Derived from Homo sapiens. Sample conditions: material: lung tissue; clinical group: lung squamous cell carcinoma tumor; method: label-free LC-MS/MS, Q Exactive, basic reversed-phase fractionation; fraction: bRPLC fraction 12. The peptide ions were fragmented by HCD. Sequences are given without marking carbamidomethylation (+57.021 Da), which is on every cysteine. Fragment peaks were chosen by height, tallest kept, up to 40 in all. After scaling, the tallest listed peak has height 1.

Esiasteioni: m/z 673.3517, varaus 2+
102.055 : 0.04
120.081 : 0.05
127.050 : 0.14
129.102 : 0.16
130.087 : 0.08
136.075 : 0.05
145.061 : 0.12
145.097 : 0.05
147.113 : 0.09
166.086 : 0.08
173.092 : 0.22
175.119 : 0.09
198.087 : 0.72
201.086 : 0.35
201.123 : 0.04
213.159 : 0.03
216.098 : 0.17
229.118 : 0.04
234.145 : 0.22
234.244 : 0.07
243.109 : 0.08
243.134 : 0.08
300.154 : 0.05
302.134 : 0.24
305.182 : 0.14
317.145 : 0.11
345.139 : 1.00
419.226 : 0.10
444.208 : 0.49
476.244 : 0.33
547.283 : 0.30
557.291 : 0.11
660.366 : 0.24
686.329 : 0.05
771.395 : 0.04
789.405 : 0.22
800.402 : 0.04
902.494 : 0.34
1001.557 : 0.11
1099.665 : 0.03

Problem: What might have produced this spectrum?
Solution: [Carbamyl]-TAEVLELAGNASK
Assignment confidence: confident

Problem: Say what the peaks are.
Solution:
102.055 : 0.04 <E immonium>
120.081 : 0.05 <?>
127.050 : 0.14 <?>
129.102 : 0.16 <y1-H2O>
130.087 : 0.08 <y1-NH3>
136.075 : 0.05 <?>
145.061 : 0.12 <b1>
145.097 : 0.05 <?>
147.113 : 0.09 <y1>
166.086 : 0.08 <?>
173.092 : 0.22 <int AE-CO>
175.119 : 0.09 <?>
198.087 : 0.72 <b2-H2O>
201.086 : 0.35 <int AE>
201.123 : 0.04 <int EV-CO>
213.159 : 0.03 <int VL>
216.098 : 0.17 <b2>
229.118 : 0.04 <int EV>
234.145 : 0.22 <y2>
234.244 : 0.07 <?>
243.109 : 0.08 <int AGN>
243.134 : 0.08 <int LE>
300.154 : 0.05 <int AEV>
302.134 : 0.24 <?>
305.182 : 0.14 <y3>
317.145 : 0.11 <a3>
345.139 : 1.00 <b3>
419.226 : 0.10 <y4>
444.208 : 0.49 <b4>
476.244 : 0.33 <y5>
547.283 : 0.30 <y6>
557.291 : 0.11 <b5>
660.366 : 0.24 <y7>
686.329 : 0.05 <b6>
771.395 : 0.04 <y8-H2O>
789.405 : 0.22 <y8>
800.402 : 0.04 <?>
902.494 : 0.34 <y9>
1001.557 : 0.11 <y10>
1099.665 : 0.03 <?>